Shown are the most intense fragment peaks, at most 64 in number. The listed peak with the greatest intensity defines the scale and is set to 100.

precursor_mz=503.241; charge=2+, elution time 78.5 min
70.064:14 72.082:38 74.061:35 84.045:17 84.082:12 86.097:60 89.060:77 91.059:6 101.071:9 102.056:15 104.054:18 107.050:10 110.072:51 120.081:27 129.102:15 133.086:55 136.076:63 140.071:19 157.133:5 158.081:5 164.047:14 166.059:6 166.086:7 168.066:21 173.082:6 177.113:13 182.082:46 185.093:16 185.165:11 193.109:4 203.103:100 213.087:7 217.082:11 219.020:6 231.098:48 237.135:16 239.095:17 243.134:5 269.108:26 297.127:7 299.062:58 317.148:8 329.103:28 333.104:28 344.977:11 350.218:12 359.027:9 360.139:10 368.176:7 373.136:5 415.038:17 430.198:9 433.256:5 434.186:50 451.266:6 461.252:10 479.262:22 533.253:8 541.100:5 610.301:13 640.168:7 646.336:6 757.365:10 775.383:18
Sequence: TEELVHMF (99%)
Theoretical neutral mass: 1004.4637 Da
Share of listed intensity explained: 44%
Bonds covered: 6 of 7
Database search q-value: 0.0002
Source protein: DNA methyltransferase 1-associated protein 1 (DMAP1, Q9NPF5)
Protein's organism: Homo sapiens
Stretches of unproven order: T1-E2
Fragment annotation:
72.082	V immonium
74.061	a1
84.045	E-H2O immonium
86.097	L/I immonium
102.056	E immonium
104.054	M immonium
110.072	H immonium
120.081	F immonium
166.086	y1
203.103	a2
213.087	b2-H2O
231.098	b2
297.127	y2
350.218	internal LVH
360.139	b3
368.176	internal VHM
434.186	y3
479.262	internal ELVH
533.253	y4
646.336	y5
757.365	y6-H2O
775.383	y6

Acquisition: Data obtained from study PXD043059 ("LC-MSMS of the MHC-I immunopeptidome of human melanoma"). The sample comes from Homo sapiens. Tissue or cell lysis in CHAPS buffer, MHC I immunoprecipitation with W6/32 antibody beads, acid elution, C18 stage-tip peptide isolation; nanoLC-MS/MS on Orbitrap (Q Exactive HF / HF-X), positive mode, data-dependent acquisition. Sample conditions: extract: MHC class I immunoprecipitated peptides. Undigested sample; no protease applied.